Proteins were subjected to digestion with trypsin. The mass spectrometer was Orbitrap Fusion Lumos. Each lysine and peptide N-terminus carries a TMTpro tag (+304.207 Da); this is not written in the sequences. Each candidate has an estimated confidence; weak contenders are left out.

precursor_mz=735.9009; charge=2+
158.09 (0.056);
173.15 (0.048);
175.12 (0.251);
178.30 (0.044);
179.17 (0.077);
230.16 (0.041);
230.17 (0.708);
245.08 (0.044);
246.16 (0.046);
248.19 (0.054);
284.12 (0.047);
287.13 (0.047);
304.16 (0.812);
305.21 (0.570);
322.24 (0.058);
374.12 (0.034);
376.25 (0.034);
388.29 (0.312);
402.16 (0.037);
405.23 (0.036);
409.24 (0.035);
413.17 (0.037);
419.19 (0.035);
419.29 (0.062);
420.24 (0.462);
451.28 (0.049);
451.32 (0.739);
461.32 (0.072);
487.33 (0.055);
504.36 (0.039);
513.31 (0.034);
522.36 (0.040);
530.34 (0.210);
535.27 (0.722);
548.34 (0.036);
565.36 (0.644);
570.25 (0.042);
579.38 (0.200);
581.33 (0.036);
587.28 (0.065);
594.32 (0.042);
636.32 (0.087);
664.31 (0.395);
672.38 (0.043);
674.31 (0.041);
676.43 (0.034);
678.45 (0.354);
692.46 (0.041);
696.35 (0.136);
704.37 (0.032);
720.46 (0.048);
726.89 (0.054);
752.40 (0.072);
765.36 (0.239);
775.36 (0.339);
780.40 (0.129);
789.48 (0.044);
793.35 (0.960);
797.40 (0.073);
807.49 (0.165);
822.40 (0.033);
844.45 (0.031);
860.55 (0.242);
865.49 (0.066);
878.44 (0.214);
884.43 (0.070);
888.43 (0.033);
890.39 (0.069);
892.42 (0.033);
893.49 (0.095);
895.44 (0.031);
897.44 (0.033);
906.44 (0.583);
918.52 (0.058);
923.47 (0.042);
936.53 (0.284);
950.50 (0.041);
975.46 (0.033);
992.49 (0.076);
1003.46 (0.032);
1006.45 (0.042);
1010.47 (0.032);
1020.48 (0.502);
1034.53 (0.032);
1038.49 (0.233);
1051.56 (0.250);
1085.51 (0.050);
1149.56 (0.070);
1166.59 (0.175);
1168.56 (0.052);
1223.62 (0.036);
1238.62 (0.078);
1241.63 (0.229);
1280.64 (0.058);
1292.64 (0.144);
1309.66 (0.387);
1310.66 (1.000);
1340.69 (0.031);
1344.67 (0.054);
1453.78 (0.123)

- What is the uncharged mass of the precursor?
  1469.787 Da = 2 × (m/z − 1.00728).

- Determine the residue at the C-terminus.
  K = lysine.

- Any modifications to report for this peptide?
  Yes, it bears deamidation on N1.

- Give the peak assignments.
  451.32 y1 | 565.36 y2 | 678.45 y3 | 807.49 y4 | 936.53 y5 | 1051.56 y6 | 420.24 b1 | 535.27 b2 | 664.31 b3 | 793.35 b4 | 906.44 b5 | 1020.48 b6 | 548.34 y2-NH3 | 789.48 y4-H2O | 918.52 y5-H2O | 1034.53 y6-NH3 | 888.43 b5-H2O | 1003.46 b6-NH3 | 636.32 a3 | 765.36 a4 | 878.44 a5 | 992.49 a6 | 726.89 parent-H2O 2+ | 245.08 int(DE) | 374.12 int(DEE) | 305.21 intact tag

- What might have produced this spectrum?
  N(deam)DEELNK
Probability correct: 99%

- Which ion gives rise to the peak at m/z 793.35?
  Ion: b4. m/z: 793.35. Corresponds to the first 4 residues (NDEE), charge 1+.

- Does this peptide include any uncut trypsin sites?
  There are none.

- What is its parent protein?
  Histone H2A type 1-B (H2ac4, C0HKE1), residues 90 to 96; it is shared, with other genes numbering 10.